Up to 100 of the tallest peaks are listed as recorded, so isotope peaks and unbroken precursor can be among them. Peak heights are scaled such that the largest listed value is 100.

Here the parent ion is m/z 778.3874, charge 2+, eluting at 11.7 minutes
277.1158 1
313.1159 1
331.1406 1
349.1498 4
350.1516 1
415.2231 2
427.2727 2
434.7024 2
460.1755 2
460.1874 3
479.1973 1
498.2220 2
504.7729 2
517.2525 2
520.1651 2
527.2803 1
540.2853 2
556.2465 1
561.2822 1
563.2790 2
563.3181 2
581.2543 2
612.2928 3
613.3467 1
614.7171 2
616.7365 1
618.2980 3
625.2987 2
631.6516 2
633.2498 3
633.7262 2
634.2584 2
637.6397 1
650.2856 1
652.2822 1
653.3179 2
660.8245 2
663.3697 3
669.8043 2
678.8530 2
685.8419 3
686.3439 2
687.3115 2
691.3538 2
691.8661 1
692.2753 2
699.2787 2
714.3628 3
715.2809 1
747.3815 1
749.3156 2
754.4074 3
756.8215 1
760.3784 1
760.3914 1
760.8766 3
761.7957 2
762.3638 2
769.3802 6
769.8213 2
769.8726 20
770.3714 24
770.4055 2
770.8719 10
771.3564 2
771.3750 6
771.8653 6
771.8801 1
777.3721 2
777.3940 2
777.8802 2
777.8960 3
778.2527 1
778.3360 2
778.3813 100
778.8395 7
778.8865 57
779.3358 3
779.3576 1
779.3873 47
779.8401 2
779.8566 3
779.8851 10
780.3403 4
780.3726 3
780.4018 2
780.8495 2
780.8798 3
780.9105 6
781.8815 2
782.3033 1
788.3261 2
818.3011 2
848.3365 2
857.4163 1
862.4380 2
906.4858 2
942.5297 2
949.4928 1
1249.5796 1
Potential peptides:
#1 QGYEATKDTVSSAAK - 99%
Chemical formula: C65H106N18O26 | Precursor error: +4.9 ppm | Matched intensity: 67% | Backbone bonds with an ion: 6 of 14 | From protein: Seed biotin-containing protein SBP65 (LOC101504303, A0A1S2XET4) | Protein positions: 291-305 | Organism: Cicer arietinum | Residues the ladder does not order: E4-T6, K7-D8, T9-A13, A14-K15
Identified fragments:
p^2	778.38
p^2 isotope	778.89
p^2 2nd isotope	779.39
p-NH3^2 isotope	770.37
p-NH3^2	769.87
p-NH3^2 2nd isotope	770.87
p^2 3rd isotope	779.89
p-NH3^2 3rd isotope	771.38
p-H2O^2	769.38
b3	349.15
y14^2	714.36
y13^2	685.84
b4-H2O	460.19
b6-NH3	633.25
y7	663.37
b12-H2O^2	625.30
b13^2	669.80
b6-NH3 isotope	634.26
y9	906.49
y13^2 isotope	686.34
b6	650.29
b3 isotope	350.15
y8-H2O	760.38
b12-H2O	1249.58
b3-H2O	331.14

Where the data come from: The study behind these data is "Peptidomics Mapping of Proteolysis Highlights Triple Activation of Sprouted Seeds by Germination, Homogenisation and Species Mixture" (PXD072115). The study examines how germination, homogenisation of sprouts and co-incubation of homogenates from different species enhance proteolysis of seed proteins. Peptides released from chickpea, lentil, mung bean and broccoli were profiled in soaked seeds, sprouted seeds, and homogenised sprouts incubated alone or mixed with other species. Mass spectrometer: timsTOF Pro.